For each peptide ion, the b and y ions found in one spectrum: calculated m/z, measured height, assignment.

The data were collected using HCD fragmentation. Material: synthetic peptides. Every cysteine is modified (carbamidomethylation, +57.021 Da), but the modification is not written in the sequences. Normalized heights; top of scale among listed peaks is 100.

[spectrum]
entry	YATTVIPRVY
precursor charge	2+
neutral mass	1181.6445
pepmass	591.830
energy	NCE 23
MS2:
* 182.08 : 9 y1
* 235.11 : 34 b2
* 281.15 : 1 y2
* 336.16 : 19 b3
* 373.73 : 1 y6 2+
* 424.26 : 2 y7 2+
* 437.20 : 6 b4
* 437.25 : 2 y3
* 451.76 : 1 b8 2+
* 474.78 : 27 y8 2+
* 501.29 : 6 b9 2+
* 510.30 : 1 y9 2+
* 534.30 : 92 y4
* 536.27 : 25 b5
* 647.39 : 100 y5
* 649.36 : 13 b6
* 746.46 : 46 y6
* 847.50 : 36 y7
* 902.51 : 1 b8
* 948.55 : 42 y8
* 1019.59 : 6 y9

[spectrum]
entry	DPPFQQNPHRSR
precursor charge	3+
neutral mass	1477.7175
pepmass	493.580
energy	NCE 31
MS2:
* 175.12 : 1 y1
* 213.09 : 6 b2
* 262.15 : 1 y2
* 310.14 : 1 b3
* 326.69 : 1 y5 2+
* 383.71 : 1 y6 2+
* 447.74 : 2 y7 2+
* 457.21 : 1 b4
* 511.77 : 7 y8 2+
* 585.30 : 17 y9 2+
* 633.83 : 100 y10 2+
* 652.36 : 1 y5
* 682.35 : 1 y11 2+

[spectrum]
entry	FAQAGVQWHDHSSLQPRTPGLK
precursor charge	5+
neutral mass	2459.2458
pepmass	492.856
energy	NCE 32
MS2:
* 147.11 : 100 y1
* 159.11 : 13 y3 2+
* 219.11 : 71 b2
* 347.17 : 42 b3
* 418.21 : 10 b4
* 479.26 : 23 y13 3+
* 505.31 : 12 y9 2+
* 524.95 : 43 y14 3+
* 586.97 : 71 y15 3+
* 592.34 : 45 y11 2+
* 629.66 : 35 y16 3+
* 660.87 : 53 y12 2+
* 662.68 : 17 y17 3+
* 681.69 : 76 y18 3+
* 705.37 : 55 y19 3+
* 718.39 : 66 y13 2+
* 768.47 : 68 y7
* 786.92 : 49 y14 2+
* 879.96 : 35 y15 2+

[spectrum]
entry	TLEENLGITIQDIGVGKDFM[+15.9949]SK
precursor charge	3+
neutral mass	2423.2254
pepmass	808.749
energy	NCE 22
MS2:
* 215.14 : 34 b2
* 344.18 : 11 b3
* 414.70 : 1 y7 2+
* 473.22 : 7 b4
* 492.74 : 2 y9 2+
* 528.25 : 2 y4
* 549.29 : 3 y10 2+
* 587.27 : 5 b5
* 606.80 : 2 y11 2+
* 670.83 : 5 y12 2+
* 700.35 : 16 b6
* 727.37 : 7 y13 2+
* 757.37 : 3 b7
* 777.90 : 32 y14 2+
* 828.39 : 1 y7
* 834.44 : 15 y15 2+
* 862.95 : 100 y16 2+
* 870.46 : 3 b8
* 919.49 : 21 y17 2+
* 971.50 : 1 b9
* 976.51 : 28 y18 2+
* 984.48 : 3 y9
* 1041.03 : 31 y19 2+
* 1097.57 : 8 y10
* 1105.55 : 75 y20 2+
* 1212.59 : 1 y11

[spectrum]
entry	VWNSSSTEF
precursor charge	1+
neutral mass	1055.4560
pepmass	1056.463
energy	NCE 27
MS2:
* 286.15 : 100 b2
* 295.13 : 9 y2
* 396.18 : 13 y3
* 400.20 : 71 b3
* 483.21 : 13 y4
* 487.23 : 43 b4
* 574.26 : 21 b5
* 657.27 : 13 y6
* 661.29 : 11 b6
* 762.34 : 10 b7
* 771.32 : 26 y7
* 891.38 : 23 b8
* 957.39 : 10 y8

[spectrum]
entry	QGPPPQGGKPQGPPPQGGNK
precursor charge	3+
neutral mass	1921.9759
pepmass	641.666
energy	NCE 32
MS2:
* 147.11 : 3 y1
* 186.09 : 7 b2
* 283.14 : 20 b3
* 375.20 : 7 y4
* 380.19 : 4 b4
* 397.71 : 7 y8 2+
* 472.75 : 3 b10 2+
* 477.25 : 5 b5
* 538.78 : 22 y11 2+
* 600.31 : 8 y6
* 631.34 : 7 y13 2+
* 659.85 : 27 y14 2+
* 697.36 : 9 y7
* 723.88 : 4 y15 2+
* 772.40 : 100 y16 2+
* 794.42 : 15 y8
* 820.93 : 96 y17 2+
* 847.44 : 3 b9
* 851.44 : 17 y9
* 869.46 : 27 y18 2+
* 897.97 : 7 y19 2+
* 1076.55 : 12 y11